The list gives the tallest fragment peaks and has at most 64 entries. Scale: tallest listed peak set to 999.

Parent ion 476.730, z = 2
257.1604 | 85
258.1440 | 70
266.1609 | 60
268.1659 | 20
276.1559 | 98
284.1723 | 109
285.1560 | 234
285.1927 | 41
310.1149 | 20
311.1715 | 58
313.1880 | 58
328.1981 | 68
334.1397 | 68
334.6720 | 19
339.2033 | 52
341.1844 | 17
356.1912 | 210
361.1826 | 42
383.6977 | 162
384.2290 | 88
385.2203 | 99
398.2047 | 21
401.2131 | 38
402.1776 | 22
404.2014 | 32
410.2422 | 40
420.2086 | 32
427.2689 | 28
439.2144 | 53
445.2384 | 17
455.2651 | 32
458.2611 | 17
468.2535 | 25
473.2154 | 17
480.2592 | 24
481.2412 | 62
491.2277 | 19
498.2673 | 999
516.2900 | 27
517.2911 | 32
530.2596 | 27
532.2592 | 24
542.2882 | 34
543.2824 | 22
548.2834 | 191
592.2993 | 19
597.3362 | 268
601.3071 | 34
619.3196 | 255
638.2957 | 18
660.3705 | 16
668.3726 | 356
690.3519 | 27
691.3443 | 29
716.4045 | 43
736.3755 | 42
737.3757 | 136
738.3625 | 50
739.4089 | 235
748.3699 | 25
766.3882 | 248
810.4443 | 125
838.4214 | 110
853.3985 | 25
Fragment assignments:
284.1723: y2 +HK
385.2203: y3 +T
548.2834: y4 +Y
619.3196: y5 +A
766.3882: y6 +F
383.6977: y6++
334.1397: b3 +GEF
266.1609: y2-H2O
601.3071: y5-H2O
439.2144: y7-H2O++
402.1776: int(YTH)
473.2154: int(AYTH)
Peptide call: GEFAYTHK (confident, 99%)
Mods: none
Matched intensity: 24%
Bonds covered: 5 of 7
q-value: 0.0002
From protein: Elongation factor G 1 (fusA1, Q1D9P5)
Order taken from the database: G1-E2, H7-K8
Further peaks fit a co-eluting peptide: AAAAAVPPER/2 at m/z 476.76, with b4 285.1560, b5 356.1912, y3 401.2131, y4 498.2673, y5 597.3362, y6 668.3726, y7 739.4089, y8 810.4443

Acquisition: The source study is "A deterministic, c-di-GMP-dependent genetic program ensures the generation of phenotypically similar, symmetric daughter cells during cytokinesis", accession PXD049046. The sample material stems from Myxococcus xanthus. Conditions of this sample: material: cells; treatment: biotin 100 µM and cephalexin 35 µg/ml; time: 4 h; medium: 1% CTT liquid medium; extract: streptavidin enrichment of biotinylated proteins, on-bead tryptic digest. Digestion was done with trypsin. Setup: Orbitrap Exploris 480, HCD.